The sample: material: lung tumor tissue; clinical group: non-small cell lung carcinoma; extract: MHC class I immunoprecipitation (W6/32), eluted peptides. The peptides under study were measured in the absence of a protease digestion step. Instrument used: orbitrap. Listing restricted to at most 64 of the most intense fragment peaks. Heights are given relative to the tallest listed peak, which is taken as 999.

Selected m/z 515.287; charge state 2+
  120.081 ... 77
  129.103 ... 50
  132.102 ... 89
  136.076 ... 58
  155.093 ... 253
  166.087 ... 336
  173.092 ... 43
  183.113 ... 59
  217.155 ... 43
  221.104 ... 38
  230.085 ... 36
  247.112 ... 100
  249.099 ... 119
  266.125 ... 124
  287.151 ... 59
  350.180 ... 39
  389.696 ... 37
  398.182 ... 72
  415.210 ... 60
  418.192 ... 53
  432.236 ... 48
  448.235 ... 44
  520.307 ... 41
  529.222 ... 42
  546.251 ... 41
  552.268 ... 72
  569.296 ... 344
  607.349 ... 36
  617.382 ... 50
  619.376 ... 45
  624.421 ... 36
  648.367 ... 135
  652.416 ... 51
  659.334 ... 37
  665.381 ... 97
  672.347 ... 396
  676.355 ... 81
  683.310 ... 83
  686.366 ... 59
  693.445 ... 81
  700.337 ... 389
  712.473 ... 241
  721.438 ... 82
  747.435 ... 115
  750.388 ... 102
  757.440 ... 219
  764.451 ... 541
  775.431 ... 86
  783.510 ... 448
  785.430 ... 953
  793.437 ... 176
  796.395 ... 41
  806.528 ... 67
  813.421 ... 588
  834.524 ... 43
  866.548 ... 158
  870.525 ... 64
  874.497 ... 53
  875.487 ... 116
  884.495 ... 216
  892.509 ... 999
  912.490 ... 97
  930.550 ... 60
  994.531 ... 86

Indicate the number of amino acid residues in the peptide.
8 residues long.

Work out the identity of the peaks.
217.155 (y2), 617.382 (y5), 764.451 (y6), 892.509 (y7), 266.125 (b2), 569.296 (b4), 700.337 (b5), 813.421 (b6), 912.490 (b7), 875.487 (y7-NH3), 249.099 (b2-NH3), 552.268 (b4-NH3), 683.310 (b5-NH3), 796.395 (b6-NH3), 448.235 (b7-NH3^2), 672.347 (a5), 785.430 (a6), 884.495 (a7), 432.236 (internal QFR), 120.081 (Imm-F)

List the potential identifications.
HQFRMLVV, probability 99%

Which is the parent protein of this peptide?
UV-stimulated scaffold protein A (UVSSA, Q2YD98), residues 73 to 80.

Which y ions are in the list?
y2, y5, y6 and y7.

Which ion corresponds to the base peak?
It is y7 at m/z 892.509: the last 7 residues (QFRMLVV), charge 1+.

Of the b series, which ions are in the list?
b2, b4, b5, b6 and b7.